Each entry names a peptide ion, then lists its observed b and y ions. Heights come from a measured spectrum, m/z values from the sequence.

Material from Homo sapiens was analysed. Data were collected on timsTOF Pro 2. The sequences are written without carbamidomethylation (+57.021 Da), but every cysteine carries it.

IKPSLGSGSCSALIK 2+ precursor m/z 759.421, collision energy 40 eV
• 242.1863,100 b(2)
• 444.3181,23 y(4)
• 778.4128,55 y(7)
• 922.4662,35 y(9)
• 979.4877,25 y(10)
• 987.4928,23 b(10)
• 1092.5718,17 y(11)
• 1145.5619,11 b(12)
• 1179.6038,33 y(12)
• 1258.6460,28 b(13)
• 1276.6566,47 y(13)

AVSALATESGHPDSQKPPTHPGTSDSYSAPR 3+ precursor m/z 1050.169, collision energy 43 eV
• 513.3031,50 b(6)
• 785.3682,100 y(15)^2+
• 830.4254,63 b(9)
• 1006.4952,53 b(20)^2+
• 1137.5171,85 y(11)
• 1274.5760,31 y(12)
• 1354.1207,77 y(26)^2+

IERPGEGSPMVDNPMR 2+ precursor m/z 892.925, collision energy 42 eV
• 399.2350,73 b(3)
• 517.2551,82 y(4)
• 682.3519,61 b(6)
• 826.4053,69 b(8)
• 862.3910,100 y(7)
• 1268.5940,41 b(12)
• 1386.6140,85 y(13)

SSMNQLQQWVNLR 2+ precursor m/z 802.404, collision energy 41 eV
• 288.2030,25 y(2)
• 402.2459,67 y(3)
• 420.1548,26 b(4)
• 501.3144,27 y(4)
• 548.2133,41 b(5)
• 661.2974,17 b(6)
• 687.3937,52 y(5)
• 789.3560,27 b(7)
• 815.4523,19 y(6)
• 917.4146,20 b(8)
• 943.5108,100 y(7)
• 1056.5948,42 y(8)
• 1103.4939,22 b(9)
• 1184.6534,32 y(9)
• 1202.5623,3 b(10)
• 1429.7369,7 y(11)

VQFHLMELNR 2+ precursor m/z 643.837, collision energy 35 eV
• 402.2459,49 y(3)
• 512.2616,35 b(4)
• 531.2885,92 y(4)
• 625.3456,51 b(5)
• 662.3290,38 y(5)
• 775.4131,100 y(6)
• 885.4287,60 b(7)
• 912.4720,25 y(7)
• 1059.5404,45 y(8)

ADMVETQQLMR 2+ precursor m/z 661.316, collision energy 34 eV
• 318.1118,66 b(3)
• 417.1802,41 b(4)
• 419.2435,44 y(3)
• 546.2228,46 b(5)
• 547.3021,37 y(4)
• 647.2705,18 b(6)
• 675.3607,41 y(5)
• 776.4083,92 y(6)
• 905.4509,100 y(7)
• 1004.5193,62 y(8)
• 1135.5598,34 y(9)

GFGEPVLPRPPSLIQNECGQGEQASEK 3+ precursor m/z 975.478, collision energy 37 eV
• 391.1612,77 b(4)
• 434.2245,82 y(4)
• 617.8326,34 b(12)^2+
• 748.3472,41 y(7)
• 1093.4579,69 y(10)
• 1113.0344,100 y(20)^2+
• 1267.6370,50 y(23)^2+

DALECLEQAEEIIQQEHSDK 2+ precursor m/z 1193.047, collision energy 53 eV
• 262.1397,98 y(2)
• 429.1980,99 b(4)
• 589.2286,77 b(5)
• 743.3318,88 y(6)
• 831.3553,64 b(7)
• 871.3904,82 y(7)
• 984.4745,100 y(8)
• 1030.4509,40 b(9)
• 1426.6809,29 y(12)

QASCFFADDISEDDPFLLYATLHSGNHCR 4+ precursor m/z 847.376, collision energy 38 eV
• 287.1350,100 b(3)
• 335.1496,55 y(2)
• 434.1855,48 y(7)^2+
• 472.2085,23 y(3)
• 541.2514,60 y(9)^2+
• 576.7700,18 y(10)^2+
• 586.2515,31 y(4)
• 594.2341,57 b(5)
• 643.2729,74 y(5)
• 658.3016,67 y(11)^2+
• 714.8437,32 y(12)^2+
• 730.3049,46 y(6)
• 741.3025,27 b(6)
• 771.3857,66 y(13)^2+
• 812.3396,24 b(7)
• 844.9199,23 y(14)^2+
• 867.3638,59 y(7)
• 893.4463,53 y(15)^2+
• 927.3665,32 b(8)
• 950.9598,43 y(16)^2+
• 980.4479,52 y(8)
• 1008.4733,56 y(17)^2+
• 1042.3934,26 b(9)
• 1072.9945,74 y(18)^2+
• 1081.4956,26 y(9)
• 1116.5106,30 y(19)^2+
• 1152.5327,33 y(10)
• 1155.4775,45 b(10)
• 1230.5660,49 y(21)^2+
• 1242.5095,23 b(11)
• 1315.5961,34 y(11)

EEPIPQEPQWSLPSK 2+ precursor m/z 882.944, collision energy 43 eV
• 259.0925,36 b(2)
• 331.1976,99 y(3)
• 356.1452,49 b(3)
• 444.2816,44 y(4)
• 469.2293,42 b(4)
• 531.3137,44 y(5)
• 694.3406,56 b(6)
• 717.3930,69 y(6)
• 823.3832,44 b(7)
• 942.5043,26 y(8)
• 1071.5470,100 y(9)
• 1199.6055,47 y(10)
• 1296.6583,48 y(11)

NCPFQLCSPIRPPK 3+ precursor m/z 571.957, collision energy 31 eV
• 341.2183,53 y(3)
• 372.1336,51 b(3)
• 497.3195,100 y(4)
• 519.2020,49 b(4)
• 534.3051,87 y(9)^2+
• 598.3344,46 y(10)^2+
• 610.4035,36 y(5)
• 647.2606,31 b(5)
• 671.8687,83 y(11)^2+
• 707.4563,49 y(6)
• 720.3950,64 y(12)^2+
• 794.4883,80 y(7)
• 800.4103,62 y(13)^2+
• 920.3753,49 b(7)
• 954.5189,73 y(8)
• 1067.6030,37 y(9)
• 1195.6616,53 y(10)